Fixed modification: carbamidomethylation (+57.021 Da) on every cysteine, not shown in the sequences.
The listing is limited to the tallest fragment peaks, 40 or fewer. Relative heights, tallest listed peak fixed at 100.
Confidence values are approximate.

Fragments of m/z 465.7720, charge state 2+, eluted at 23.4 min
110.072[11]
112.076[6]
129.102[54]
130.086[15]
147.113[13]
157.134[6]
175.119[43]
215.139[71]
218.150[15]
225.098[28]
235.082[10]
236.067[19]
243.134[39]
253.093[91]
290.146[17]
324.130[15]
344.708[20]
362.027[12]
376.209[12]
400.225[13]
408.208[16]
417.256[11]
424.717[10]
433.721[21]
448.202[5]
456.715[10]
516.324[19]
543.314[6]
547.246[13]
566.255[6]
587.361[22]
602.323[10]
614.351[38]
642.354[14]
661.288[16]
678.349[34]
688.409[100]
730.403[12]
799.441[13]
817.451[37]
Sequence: IETAVNKR
Reliability: very high
PTMs: none; Chemical formula: C39H71N13O13; Precursor mass error: +0.0 ppm; Explained intensity: 42%; Bond coverage: 6 of 7; Precursor neutral mass: 929.529 Da
Ions assigned:
| m/z | ion |
|---|---|
| 175.12 | y1 |
| 215.14 | a2 |
| 243.13 | b2 |
| 344.71 | y6++ |
| 400.23 | y3-NH3 |
| 417.26 | y3 |
| 516.32 | y4 |
| 587.36 | y5 |
| 688.41 | y6 |
| 799.44 | y7-H2O |
| 817.45 | y7 |

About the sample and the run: Protease: trypsin. The instrument was Q Exactive HF.